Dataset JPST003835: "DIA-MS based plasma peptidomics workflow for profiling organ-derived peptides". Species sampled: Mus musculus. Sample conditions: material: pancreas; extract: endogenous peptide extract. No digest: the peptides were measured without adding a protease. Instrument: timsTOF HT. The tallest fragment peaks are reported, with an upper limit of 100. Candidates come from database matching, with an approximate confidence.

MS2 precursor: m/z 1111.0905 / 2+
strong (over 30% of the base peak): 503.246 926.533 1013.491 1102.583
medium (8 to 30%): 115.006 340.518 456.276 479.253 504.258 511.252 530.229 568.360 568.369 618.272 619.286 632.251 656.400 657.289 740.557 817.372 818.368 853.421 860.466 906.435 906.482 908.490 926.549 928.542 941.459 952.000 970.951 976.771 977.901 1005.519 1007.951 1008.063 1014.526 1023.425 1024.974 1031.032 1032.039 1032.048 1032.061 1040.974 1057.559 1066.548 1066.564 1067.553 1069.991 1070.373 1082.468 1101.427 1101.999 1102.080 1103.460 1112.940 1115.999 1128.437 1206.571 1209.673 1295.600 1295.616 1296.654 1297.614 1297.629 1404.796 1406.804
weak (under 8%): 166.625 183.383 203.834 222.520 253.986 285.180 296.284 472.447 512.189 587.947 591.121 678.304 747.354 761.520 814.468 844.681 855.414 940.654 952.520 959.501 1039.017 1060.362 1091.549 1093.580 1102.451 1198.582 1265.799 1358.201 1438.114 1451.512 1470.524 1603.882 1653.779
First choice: AIRNISGTLPGQPVAQDPSGTAA [firm]
Chemical formula: C94H157N29O33; Calculated monoisotopic mass: 2220.1499 Da; Error: +7.5 ppm; Intensity explained: 34%; Bond coverage: 11 of 22; From protein: Mechanosensitive cation channel TMEM63A (Tmem63a, Q91YT8); Organism: Mus musculus
Marked peaks:
y6	503.246
y7	618.272
y9	817.372
y11	1013.491
y13	1198.582
y14	1295.616
y18	1653.779
b5	568.360
b9	926.549
b14	1404.796
b16	1603.882
b18^2+	908.490
b19^2+	952.000
b21^2+	1031.032
b22^2+	1066.564
b22-H2O^2+	1057.559
precursor-H2O^2+	1102.080
precursor-NH3^2+	1102.583
internal PVAQD	511.252